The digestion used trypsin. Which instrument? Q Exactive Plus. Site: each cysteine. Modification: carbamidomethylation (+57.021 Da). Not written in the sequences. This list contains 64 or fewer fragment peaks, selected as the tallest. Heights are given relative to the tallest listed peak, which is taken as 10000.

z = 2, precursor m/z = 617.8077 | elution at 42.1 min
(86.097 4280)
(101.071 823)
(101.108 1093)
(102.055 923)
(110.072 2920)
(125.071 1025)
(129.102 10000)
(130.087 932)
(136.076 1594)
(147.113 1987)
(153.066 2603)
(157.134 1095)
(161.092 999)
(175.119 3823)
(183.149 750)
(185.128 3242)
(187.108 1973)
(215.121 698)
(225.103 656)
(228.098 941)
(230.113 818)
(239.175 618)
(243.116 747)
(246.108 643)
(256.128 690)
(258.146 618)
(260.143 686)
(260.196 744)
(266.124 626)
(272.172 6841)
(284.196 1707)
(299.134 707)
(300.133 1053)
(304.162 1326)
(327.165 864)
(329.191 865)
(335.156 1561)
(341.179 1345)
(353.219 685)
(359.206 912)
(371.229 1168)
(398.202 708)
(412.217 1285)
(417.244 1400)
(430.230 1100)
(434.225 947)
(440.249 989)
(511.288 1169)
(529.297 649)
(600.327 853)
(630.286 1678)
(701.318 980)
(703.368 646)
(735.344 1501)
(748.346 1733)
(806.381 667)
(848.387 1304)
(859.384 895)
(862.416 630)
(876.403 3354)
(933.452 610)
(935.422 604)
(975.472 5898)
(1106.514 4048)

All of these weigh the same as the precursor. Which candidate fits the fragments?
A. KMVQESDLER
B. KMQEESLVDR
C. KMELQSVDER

Which one? A, KMVQESDLER. Series b and y, matched ions: 9 for A, 4 for B and 5 for C.

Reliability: 0.99
Explained peaks: y1 = 175.119, y2 = 304.162, y3 = 417.244, y6 = 748.346, y7 = 876.403, y8 = 975.472, y9 = 1106.514, b2 = 260.143, b3 = 359.206, y7-NH3 = 859.384, b2-NH3 = 243.116, a1 = 101.108, immonium L/I = 86.097, immonium Q = 101.071, immonium E = 102.055